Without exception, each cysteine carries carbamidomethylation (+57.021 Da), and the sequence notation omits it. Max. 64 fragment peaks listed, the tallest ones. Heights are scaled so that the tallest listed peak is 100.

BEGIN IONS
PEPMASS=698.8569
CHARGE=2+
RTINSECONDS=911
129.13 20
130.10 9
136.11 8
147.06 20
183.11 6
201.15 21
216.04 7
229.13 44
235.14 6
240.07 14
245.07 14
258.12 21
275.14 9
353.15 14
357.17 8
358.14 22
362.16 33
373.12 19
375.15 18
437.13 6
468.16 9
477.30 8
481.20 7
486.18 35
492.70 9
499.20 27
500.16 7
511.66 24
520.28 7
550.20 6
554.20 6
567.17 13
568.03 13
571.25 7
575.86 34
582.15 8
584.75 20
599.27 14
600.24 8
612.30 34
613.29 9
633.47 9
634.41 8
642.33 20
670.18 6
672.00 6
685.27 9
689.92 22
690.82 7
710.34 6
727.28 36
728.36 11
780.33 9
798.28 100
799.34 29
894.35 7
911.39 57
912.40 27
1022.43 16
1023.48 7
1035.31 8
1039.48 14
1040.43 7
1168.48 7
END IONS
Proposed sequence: LDEQLADLHSQK
Estimated confidence: confident
Mods: none
Chemical formula: C59H97N17O22
Theoretical neutral mass: 1395.6994 Da
Error: -0.1 ppm
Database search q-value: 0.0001
Protein's organism: Drosophila melanogaster
Precursor neutral mass: 1395.699 Da
Identified fragments:
  147.06 y1 +K
  275.14 y2 +Q
  362.16 y3 +S
  499.20 y4 +H
  612.30 y5 +L
  727.28 y6 +D
  798.28 y7 +A
  911.39 y8 +L
  1039.48 y9 +Q
  520.28 y9^2
  1168.48 y10 +E
  584.75 y10^2
  229.13 b2 +LD
  358.14 b3 +E
  486.18 b4 +Q
  599.27 b5 +L
  670.18 b6 +A
  129.13 y1-H2O
  258.12 y2-NH3
  481.20 y4-H2O
  710.34 y6-NH3
  780.33 y7-H2O
  894.35 y8-NH3
  1022.43 y9-NH3
  575.86 y10-H2O^2
  468.16 b4-H2O
  582.15 b5-NH3
  201.15 a2
  571.25 a5
  642.33 y11^2 or a6
  689.92 parent-H2O^2
  500.16 y4 13C
  613.29 y5 13C
  728.36 y6 13C
  799.34 y7 13C
  912.40 y8 13C
  1023.48 y9-NH3 13C
  1040.43 y9 13C

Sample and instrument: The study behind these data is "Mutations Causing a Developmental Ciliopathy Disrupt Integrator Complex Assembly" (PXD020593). Species in the dataset: Drosophila melanogaster and Homo sapiens. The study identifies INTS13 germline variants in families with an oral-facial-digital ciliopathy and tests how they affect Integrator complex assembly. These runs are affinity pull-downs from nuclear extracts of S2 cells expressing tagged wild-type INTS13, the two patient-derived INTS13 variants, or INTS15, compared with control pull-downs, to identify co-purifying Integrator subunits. Sample conditions: strain: S2. The proteins had been digested by trypsin. Instrument used: Orbitrap Fusion. Expect fragment mass errors of up to 0.5 m/z.